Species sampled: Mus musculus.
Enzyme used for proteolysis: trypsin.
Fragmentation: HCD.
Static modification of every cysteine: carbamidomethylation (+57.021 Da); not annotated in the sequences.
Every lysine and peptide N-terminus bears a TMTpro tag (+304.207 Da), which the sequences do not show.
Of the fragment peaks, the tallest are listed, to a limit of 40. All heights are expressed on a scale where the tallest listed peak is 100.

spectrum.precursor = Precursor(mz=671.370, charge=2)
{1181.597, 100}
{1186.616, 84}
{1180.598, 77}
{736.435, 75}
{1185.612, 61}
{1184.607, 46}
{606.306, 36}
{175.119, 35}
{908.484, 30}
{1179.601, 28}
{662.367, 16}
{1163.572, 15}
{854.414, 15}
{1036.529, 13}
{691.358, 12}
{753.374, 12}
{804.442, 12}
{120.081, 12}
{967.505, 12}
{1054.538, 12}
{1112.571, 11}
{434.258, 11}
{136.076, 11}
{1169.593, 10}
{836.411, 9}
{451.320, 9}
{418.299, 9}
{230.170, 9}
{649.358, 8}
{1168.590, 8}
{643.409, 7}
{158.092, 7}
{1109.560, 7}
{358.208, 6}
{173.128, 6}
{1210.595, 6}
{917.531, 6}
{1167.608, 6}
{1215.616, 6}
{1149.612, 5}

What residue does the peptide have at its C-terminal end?
R (arginine).

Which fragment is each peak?
y1 +R at 175.119 | y6 at 736.435 | y8 +GD at 908.484 | b1 +E at 434.258 | b3 +GD at 606.306 | b4 +F at 753.374 | b5 +T at 854.414 | b6 +L at 967.505 | b7 +S at 1054.538 | y1-NH3 at 158.092 | y3-NH3 at 358.208 | b5-H2O at 836.411 | b7-H2O at 1036.529 | b8-H2O at 1149.612 | p-H2O^2 at 662.367 | immonium F at 120.081

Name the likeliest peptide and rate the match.
1. EGDFTLSLR (confidence 0.99)

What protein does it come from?
Tripartite motif-containing protein 2 (Trim2, Q9ESN6), residues 398 to 406 (other genes whose proteins hold it: 1).